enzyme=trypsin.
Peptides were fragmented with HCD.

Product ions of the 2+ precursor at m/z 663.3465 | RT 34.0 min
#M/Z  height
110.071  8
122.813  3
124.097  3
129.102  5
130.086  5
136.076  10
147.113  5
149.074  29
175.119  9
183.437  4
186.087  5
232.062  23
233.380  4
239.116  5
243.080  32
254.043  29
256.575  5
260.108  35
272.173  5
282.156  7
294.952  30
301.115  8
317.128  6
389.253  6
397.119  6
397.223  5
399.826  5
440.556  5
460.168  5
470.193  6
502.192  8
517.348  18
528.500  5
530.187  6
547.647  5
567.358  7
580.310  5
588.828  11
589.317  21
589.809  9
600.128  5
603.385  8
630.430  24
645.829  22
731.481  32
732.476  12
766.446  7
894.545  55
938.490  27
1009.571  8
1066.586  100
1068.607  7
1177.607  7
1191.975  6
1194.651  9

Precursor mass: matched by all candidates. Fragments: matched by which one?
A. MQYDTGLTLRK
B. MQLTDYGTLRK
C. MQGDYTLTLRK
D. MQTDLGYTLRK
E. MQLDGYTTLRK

MQGDYTLTLRK, option C. How many b and y ions does each candidate match? 6 for A, 5 for B, 10 for C, 5 for D and 5 for E.

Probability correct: 99%
Explained peaks: 129.102 (y1-H2O); 130.086 (y1-NH3); 136.076 (immonium Y); 147.113 (y1); 186.087 (internal QG); 243.080 (b2-NH3); 260.108 (b2); 301.115 (internal QGD); 317.128 (b3); 517.348 (y4); 588.828 (y10-H2O++); 589.317 (y10-NH3++); 630.430 (y5); 731.481 (y6); 894.545 (y7); 1009.571 (y8); 1066.586 (y9); 1194.651 (y10)